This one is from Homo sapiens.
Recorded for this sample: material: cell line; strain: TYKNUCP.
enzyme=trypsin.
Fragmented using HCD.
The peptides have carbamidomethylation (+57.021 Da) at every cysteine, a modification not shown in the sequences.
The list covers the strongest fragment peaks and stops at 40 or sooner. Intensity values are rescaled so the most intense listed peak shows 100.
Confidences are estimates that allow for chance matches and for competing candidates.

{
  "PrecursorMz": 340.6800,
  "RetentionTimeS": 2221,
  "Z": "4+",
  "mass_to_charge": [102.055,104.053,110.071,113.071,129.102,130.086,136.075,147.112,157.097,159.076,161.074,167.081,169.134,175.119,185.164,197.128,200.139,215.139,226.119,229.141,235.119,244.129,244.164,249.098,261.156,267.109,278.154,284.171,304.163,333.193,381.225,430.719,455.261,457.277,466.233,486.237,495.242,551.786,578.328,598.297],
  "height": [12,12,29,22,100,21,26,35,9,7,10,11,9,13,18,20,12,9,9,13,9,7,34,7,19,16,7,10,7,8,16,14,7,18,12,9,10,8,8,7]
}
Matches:
- TGVIEHEHPVNK, secure
Precursor error: -2.5 ppm
Intensity explained: 49%
Organism: Homo sapiens
Residues the ladder does not order: T1-G2, H6-H8, P9-V10
Fragment ions:
147.112,y1
261.156,y2
457.277,y4
229.141,y4(2+)
430.719,y7(2+)
495.242,y8(2+)
551.786,y9(2+)
159.076,b2
129.102,y1-H2O
130.086,y1-NH3
244.129,y2-NH3
486.237,y8-H2O(2+)
598.297,b11-H2O(2+)
102.055,immonium E
110.071,immonium H